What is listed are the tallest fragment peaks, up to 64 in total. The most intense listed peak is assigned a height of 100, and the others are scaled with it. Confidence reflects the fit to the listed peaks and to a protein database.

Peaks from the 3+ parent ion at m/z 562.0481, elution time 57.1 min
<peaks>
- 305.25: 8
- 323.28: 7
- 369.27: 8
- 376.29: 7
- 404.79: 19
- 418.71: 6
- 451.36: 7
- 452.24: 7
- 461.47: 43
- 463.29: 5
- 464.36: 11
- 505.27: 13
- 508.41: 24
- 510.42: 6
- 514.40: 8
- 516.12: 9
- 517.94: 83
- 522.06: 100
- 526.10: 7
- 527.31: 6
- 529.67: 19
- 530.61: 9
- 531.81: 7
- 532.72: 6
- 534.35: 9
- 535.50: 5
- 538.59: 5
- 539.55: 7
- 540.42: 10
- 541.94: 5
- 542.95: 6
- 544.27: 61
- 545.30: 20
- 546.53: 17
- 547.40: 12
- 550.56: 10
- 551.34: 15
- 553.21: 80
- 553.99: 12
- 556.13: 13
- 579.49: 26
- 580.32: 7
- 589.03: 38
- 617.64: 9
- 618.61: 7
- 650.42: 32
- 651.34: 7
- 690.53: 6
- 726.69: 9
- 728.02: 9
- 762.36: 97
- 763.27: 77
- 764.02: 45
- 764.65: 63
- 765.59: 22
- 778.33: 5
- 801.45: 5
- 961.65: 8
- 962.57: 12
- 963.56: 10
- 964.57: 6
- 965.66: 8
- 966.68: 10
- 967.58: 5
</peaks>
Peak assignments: b1++ (369.27); b2++ (404.79); y1 (451.36); b3++ (461.47); y2 (508.41); b4++ (517.94); b5++ (553.21); parent-H2O+++ (556.13); y3 (579.49); y3 iso1 (580.32); b6++ (589.03); b7++ (617.64); y4 (650.42); y4 iso1 (651.34)
Potential peptides:
  [TMTpro]-K[TMTpro]ALIAAGK[TMTpro] 99%
Elemental formula: C59[13C]21H141N13[15N]6O18
Calculated mass: 1683.1229 Da
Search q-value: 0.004
Neutral mass: 1683.122 Da
Order not fixed by the main ion series: none

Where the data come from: In terms of species, the sample is from Drosophila melanogaster. Experimental condition: material: larval brain; extract: streptavidin pull-down of biotinylated proteins. Protease used: trypsin. MS/MS on Orbitrap Fusion Lumos, fragmentation by CID. MS2 resolution: low (0.5 m/z tolerance).